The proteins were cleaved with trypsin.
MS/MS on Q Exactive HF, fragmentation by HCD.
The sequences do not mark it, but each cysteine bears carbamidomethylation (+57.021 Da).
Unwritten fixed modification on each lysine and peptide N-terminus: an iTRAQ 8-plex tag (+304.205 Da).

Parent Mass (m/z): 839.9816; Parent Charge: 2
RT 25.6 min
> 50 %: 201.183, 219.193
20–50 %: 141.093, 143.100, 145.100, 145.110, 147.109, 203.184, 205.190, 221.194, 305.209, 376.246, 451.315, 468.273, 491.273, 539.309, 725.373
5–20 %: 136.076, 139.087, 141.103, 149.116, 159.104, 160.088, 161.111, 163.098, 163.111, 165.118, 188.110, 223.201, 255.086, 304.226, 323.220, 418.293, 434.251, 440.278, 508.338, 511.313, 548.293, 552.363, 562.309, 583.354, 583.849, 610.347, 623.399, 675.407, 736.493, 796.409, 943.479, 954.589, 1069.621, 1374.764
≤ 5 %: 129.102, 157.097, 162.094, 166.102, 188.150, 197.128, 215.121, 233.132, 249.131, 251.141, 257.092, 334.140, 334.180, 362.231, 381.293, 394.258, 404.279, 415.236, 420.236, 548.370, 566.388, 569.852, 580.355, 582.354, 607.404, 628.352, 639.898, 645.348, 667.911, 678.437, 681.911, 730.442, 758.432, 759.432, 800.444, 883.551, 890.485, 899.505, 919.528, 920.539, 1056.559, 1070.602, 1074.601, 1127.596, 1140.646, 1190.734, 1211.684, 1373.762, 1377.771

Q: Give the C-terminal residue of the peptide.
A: Lysine, written K.

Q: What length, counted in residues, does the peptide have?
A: The peptide has 10 residues.

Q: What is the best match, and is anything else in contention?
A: YAAN(+0.98)AFLATK
Est. probability: 99%
Other candidates: none

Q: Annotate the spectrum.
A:
- 136.08: immonium Y
- 305.21: tag ion
- 334.14: int(N(+0.98)AF)
- 440.28: a1
- 451.32: y1
- 468.27: b1
- 511.31: a2
- 539.31: b2
- 552.36: y2
- 582.35: a3
- 610.35: b3
- 623.40: y3
- 725.37: b4
- 796.41: b5
- 883.55: y5
- 943.48: b6
- 954.59: y6
- 1056.56: b7
- 1069.62: y7
- 1127.60: b8
- 1140.65: y8
- 1211.68: y9

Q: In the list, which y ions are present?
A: y1, y2, y3, y5, y6, y7, y8 and y9.